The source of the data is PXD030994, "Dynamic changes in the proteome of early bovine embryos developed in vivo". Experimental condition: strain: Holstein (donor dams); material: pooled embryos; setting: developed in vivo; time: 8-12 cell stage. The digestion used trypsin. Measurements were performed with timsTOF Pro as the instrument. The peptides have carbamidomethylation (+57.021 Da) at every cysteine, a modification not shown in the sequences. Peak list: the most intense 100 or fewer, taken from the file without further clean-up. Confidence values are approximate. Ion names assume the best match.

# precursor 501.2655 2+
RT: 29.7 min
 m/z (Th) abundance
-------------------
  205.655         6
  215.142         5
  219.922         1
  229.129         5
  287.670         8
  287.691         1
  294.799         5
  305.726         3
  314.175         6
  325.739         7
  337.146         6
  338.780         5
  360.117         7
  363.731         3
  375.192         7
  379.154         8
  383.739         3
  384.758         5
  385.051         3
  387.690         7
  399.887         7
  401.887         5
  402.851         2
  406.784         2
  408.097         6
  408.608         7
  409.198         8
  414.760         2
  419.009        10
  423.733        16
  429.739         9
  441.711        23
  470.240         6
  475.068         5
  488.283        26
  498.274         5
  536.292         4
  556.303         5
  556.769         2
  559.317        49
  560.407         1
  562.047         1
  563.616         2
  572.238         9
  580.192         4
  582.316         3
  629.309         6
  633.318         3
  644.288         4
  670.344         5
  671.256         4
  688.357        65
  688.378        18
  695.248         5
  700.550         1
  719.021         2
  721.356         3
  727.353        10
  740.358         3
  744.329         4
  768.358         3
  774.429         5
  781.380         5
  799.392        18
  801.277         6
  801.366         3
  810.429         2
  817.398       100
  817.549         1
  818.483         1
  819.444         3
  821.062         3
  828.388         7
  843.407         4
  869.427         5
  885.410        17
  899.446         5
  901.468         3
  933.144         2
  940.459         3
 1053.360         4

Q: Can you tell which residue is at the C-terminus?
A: Residue: arginine (R).

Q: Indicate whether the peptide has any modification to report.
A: No modifications to list.

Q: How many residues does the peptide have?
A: The peptide has 9 residues.

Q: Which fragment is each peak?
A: 375.192 (y3), 488.283 (y4), 559.317 (y5), 688.357 (y6), 817.398 (y7), 409.198 (y7++), 314.175 (b3), 229.129 (y2-NH3), 670.344 (y6-H2O), 799.392 (y7-H2O)

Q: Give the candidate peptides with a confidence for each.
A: ALEEALEAR (confidence 99%)

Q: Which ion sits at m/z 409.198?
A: For m/z 409.198, the assignment is y7++: the last 7 residues (EEALEAR), charge 2+.